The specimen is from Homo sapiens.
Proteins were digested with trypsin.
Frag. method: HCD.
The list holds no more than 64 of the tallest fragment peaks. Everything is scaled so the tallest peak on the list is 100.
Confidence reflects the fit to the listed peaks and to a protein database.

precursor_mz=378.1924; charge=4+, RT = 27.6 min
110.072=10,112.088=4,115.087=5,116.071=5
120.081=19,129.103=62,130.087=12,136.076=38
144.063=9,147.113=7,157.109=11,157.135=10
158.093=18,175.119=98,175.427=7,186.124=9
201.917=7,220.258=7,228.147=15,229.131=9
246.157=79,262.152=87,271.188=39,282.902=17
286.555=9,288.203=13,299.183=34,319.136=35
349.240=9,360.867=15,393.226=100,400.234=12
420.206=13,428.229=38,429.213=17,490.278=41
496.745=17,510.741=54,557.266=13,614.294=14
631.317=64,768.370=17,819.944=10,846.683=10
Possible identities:
  RAAEEGKDYPFAR: very high
Molecular formula: C66H100N20O21 | Monoisotopic mass: 1508.7372 Da | Precursor mass error: +2.2 ppm | Share of listed intensity explained: 62% | Bond coverage: 11 of 12 | From protein: DNA methyltransferase 1-associated protein 1 (DMAP1, Q9NPF5) | Measured neutral mass: 1508.740 Da | Stretches of unproven order: R1-A2
Peak assignments: [(112.088, "immonium R-NH3"), (120.081, "immonium F"), (136.076, "immonium Y"), (157.109, "y1-H2O"), (158.093, "y1-NH3"), (175.119, "y1"), (186.124, "internal GK"), (228.147, "b2"), (229.131, "y2-NH3"), (246.157, "y2"), (271.188, "a3"), (299.183, "b3"), (393.226, "y3"), (400.234, "a4"), (420.206, "b8-H2O^2"), (428.229, "b4"), (429.213, "b8^2"), (490.278, "y4"), (510.741, "b9^2"), (557.266, "b5"), (614.294, "b6"), (768.370, "y6")]